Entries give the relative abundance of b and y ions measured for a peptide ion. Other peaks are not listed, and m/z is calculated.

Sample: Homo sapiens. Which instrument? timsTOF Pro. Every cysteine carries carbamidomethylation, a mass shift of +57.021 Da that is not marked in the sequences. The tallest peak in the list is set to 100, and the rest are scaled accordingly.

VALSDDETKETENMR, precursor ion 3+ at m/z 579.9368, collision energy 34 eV
1) m/z=549.245 i=71 label=y4+
2) m/z=650.293 i=55 label=y5+
3) m/z=684.291 i=95 label=y11++
4) m/z=727.807 i=100 label=y12++
5) m/z=779.335 i=81 label=y6+
6) m/z=819.867 i=73 label=y14++
7) m/z=907.430 i=58 label=y7+
8) m/z=1008.478 i=66 label=y8+
9) m/z=1137.521 i=59 label=y9+

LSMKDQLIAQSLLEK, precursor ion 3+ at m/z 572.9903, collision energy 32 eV
1) m/z=276.155 i=59 label=y2+
2) m/z=352.176 i=100 label=b6++
3) m/z=502.324 i=41 label=y4+
4) m/z=589.356 i=58 label=y5+
5) m/z=703.344 i=41 label=b6+
6) m/z=717.414 i=39 label=y6+
7) m/z=788.451 i=72 label=y7+
8) m/z=816.428 i=82 label=b7+

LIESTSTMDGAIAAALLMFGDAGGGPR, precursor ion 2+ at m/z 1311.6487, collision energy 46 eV
1) m/z=329.193 i=46 label=y3+
2) m/z=443.236 i=87 label=y5+
3) m/z=514.273 i=92 label=y6+
4) m/z=629.300 i=64 label=y7+
5) m/z=631.330 i=72 label=b6+
6) m/z=686.322 i=91 label=y8+
7) m/z=732.377 i=24 label=b7+
8) m/z=833.390 i=43 label=y9+
9) m/z=863.418 i=87 label=b8+
10) m/z=964.431 i=65 label=y10+
11) m/z=978.445 i=60 label=b9+
12) m/z=1077.515 i=53 label=y11+
13) m/z=1190.599 i=42 label=y12+
14) m/z=1261.636 i=54 label=y13+
15) m/z=1290.625 i=73 label=b13+
16) m/z=1332.673 i=44 label=y14+
17) m/z=1403.710 i=58 label=y15+
18) m/z=1516.794 i=100 label=y16+

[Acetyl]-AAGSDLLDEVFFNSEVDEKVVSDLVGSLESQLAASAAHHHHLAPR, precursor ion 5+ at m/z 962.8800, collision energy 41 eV
1) m/z=242.114 i=33 label=b3+
2) m/z=329.146 i=26 label=b4+
3) m/z=343.209 i=27 label=y3+
4) m/z=444.173 i=43 label=b5+
5) m/z=557.257 i=100 label=b6+
6) m/z=573.805 i=20 label=y10++
7) m/z=593.352 i=22 label=y5+
8) m/z=617.321 i=24 label=y11++
9) m/z=652.840 i=22 label=y12++
10) m/z=670.341 i=20 label=b7+
11) m/z=688.358 i=73 label=y13++
12) m/z=730.411 i=19 label=y6+
13) m/z=744.900 i=38 label=y14++
14) m/z=785.368 i=23 label=b8+
15) m/z=808.929 i=26 label=y15++
16) m/z=852.445 i=69 label=y16++
17) m/z=867.470 i=10 label=y7+
18) m/z=914.410 i=22 label=b9+
19) m/z=916.967 i=29 label=y17++
20) m/z=973.509 i=17 label=y18++
21) m/z=1004.529 i=15 label=y8+
22) m/z=1013.479 i=14 label=b10+
23) m/z=1017.025 i=14 label=y19++
24) m/z=1045.536 i=33 label=y20++
25) m/z=1075.566 i=9 label=y9+
26) m/z=1095.070 i=37 label=y21++
27) m/z=1197.571 i=2 label=b22++
28) m/z=1209.125 i=15 label=y23++
29) m/z=1233.635 i=19 label=y11+
30) m/z=1252.641 i=25 label=y24++
31) m/z=1255.084 i=17 label=b23++
32) m/z=1302.176 i=31 label=y25++
33) m/z=1304.672 i=12 label=y12+
34) m/z=1351.710 i=19 label=y26++

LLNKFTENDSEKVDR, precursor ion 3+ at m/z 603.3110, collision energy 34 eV
1) m/z=259.158 i=46 label=y4++
2) m/z=389.214 i=47 label=y3+
3) m/z=424.709 i=67 label=y7++
4) m/z=481.731 i=56 label=y8++
5) m/z=517.309 i=17 label=y4+
6) m/z=546.252 i=43 label=y9++
7) m/z=596.776 i=32 label=y10++
8) m/z=616.382 i=33 label=b5+
9) m/z=646.352 i=100 label=y5+
10) m/z=670.310 i=56 label=y11++
11) m/z=717.429 i=23 label=b6+
12) m/z=733.384 i=55 label=y6+
13) m/z=734.357 i=31 label=y12++
14) m/z=791.379 i=67 label=y13++
15) m/z=846.472 i=38 label=b7+
16) m/z=847.921 i=37 label=y14++
17) m/z=848.411 i=34 label=y7+
18) m/z=962.454 i=36 label=y8+
19) m/z=1091.496 i=30 label=y9+
20) m/z=1162.574 i=5 label=b10+
21) m/z=1192.544 i=51 label=y10+
22) m/z=1339.612 i=24 label=y11+

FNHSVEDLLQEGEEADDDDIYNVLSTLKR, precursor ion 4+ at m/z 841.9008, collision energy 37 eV
1) m/z=415.177 i=66 label=b7++
2) m/z=416.298 i=71 label=y3+
3) m/z=471.719 i=69 label=b8++
4) m/z=486.210 i=43 label=b4+
5) m/z=517.346 i=78 label=y4+
6) m/z=528.261 i=64 label=b9++
7) m/z=592.291 i=56 label=b10++
8) m/z=604.378 i=37 label=y5+
9) m/z=656.812 i=46 label=b11++
10) m/z=685.323 i=70 label=b12++
11) m/z=717.462 i=45 label=y6+
12) m/z=718.891 i=42 label=y12++
13) m/z=776.404 i=17 label=y13++
14) m/z=814.365 i=91 label=b14++
15) m/z=816.530 i=36 label=y7+
16) m/z=829.348 i=39 label=b7+
17) m/z=833.918 i=74 label=y14++
18) m/z=869.436 i=46 label=y15++
19) m/z=907.397 i=45 label=b16++
20) m/z=930.573 i=49 label=y8+
21) m/z=942.432 i=56 label=b8+
22) m/z=998.479 i=54 label=y17++
23) m/z=1026.990 i=100 label=y18++
24) m/z=1055.516 i=31 label=b9+
25) m/z=1091.511 i=81 label=y19++
26) m/z=1093.636 i=27 label=y9+
27) m/z=1155.540 i=39 label=y20++
28) m/z=1183.574 i=57 label=b10+
29) m/z=1531.691 i=7 label=b27++

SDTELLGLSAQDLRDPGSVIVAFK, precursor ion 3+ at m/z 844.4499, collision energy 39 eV
1) m/z=433.157 i=54 label=b4+
2) m/z=546.241 i=71 label=b5+
3) m/z=659.325 i=50 label=b6+
4) m/z=716.346 i=61 label=b7+
5) m/z=851.960 i=100 label=y16++
6) m/z=908.502 i=52 label=y17++
7) m/z=937.013 i=70 label=y18++
8) m/z=993.555 i=73 label=y19++
9) m/z=1050.097 i=85 label=y20++
10) m/z=1165.142 i=15 label=y22++
11) m/z=1222.655 i=76 label=y23++
12) m/z=1343.669 i=8 label=b13+

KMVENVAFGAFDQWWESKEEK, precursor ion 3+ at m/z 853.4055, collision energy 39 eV
1) m/z=359.211 i=55 label=b3+
2) m/z=488.254 i=100 label=b4+
3) m/z=488.750 i=72 label=b9++
4) m/z=602.297 i=46 label=b5+
5) m/z=701.365 i=12 label=b6+
6) m/z=749.368 i=47 label=y6+
7) m/z=820.373 i=50 label=y13++
8) m/z=929.426 i=75 label=y15++
9) m/z=1047.529 i=57 label=b10+
10) m/z=1437.683 i=25 label=b13+

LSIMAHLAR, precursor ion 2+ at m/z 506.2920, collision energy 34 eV
1) m/z=359.240 i=42 label=y3+
2) m/z=567.336 i=87 label=y5+
3) m/z=653.344 i=53 label=b6+
4) m/z=698.377 i=100 label=y6+
5) m/z=811.461 i=32 label=y7+
6) m/z=898.493 i=77 label=y8+